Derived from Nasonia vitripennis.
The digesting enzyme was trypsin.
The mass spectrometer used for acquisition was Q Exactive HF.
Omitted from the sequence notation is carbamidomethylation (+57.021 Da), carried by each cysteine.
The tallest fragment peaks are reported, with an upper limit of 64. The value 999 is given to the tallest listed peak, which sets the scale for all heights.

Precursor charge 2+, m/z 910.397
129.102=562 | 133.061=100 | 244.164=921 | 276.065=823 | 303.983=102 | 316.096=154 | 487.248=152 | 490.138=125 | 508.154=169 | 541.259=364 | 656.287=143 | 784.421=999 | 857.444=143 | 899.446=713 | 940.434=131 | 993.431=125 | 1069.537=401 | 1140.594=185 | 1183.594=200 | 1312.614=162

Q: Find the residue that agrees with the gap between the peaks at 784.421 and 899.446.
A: Spacing 115.025 -> aspartate (D), residue mass 115.027.

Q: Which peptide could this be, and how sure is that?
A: DCMTENGIDPTVQDPK
Probability correct: 99%

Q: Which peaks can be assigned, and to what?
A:
* 244.164 = y2
* 487.248 = y4
* 784.421 = y7
* 899.446 = y8
* 1069.537 = y10
* 1183.594 = y11
* 1312.614 = y12
* 276.065 = b2
* 508.154 = b4
* 129.102 = y1-H2O
* 490.138 = b4-H2O
* 541.259 = internal PTVQD

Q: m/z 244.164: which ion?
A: Ion y2 is the peak at m/z 244.164: the last 2 residues (PK), charge 1+.